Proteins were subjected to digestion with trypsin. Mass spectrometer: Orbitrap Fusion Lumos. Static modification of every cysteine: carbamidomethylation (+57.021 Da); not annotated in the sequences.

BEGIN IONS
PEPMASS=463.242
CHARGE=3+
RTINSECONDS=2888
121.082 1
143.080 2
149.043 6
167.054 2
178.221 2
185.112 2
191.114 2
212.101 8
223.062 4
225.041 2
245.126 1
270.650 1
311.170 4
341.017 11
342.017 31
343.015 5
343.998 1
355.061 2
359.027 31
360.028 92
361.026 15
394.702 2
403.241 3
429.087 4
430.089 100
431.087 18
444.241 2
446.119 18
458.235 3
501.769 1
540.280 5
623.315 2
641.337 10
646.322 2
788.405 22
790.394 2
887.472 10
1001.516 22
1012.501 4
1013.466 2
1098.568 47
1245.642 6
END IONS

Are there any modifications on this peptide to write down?
None.

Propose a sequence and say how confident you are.
AAFPNVFTHVER - 0.99

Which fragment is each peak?
y4 540.280, y4²⁺ 270.650, y5 +T 641.337, y6 +F 788.405, y6²⁺ 394.702, y7 +V 887.472, y7²⁺ 444.241, y8 +N 1001.516, y9 +P 1098.568, y10 +F 1245.642, y10²⁺ 623.315, b2 +AA 143.080, int(PNV) 311.170

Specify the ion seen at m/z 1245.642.
The signal at m/z 1245.642 is annotated y10: the last 10 residues (FPNVFTHVER), charge 1+.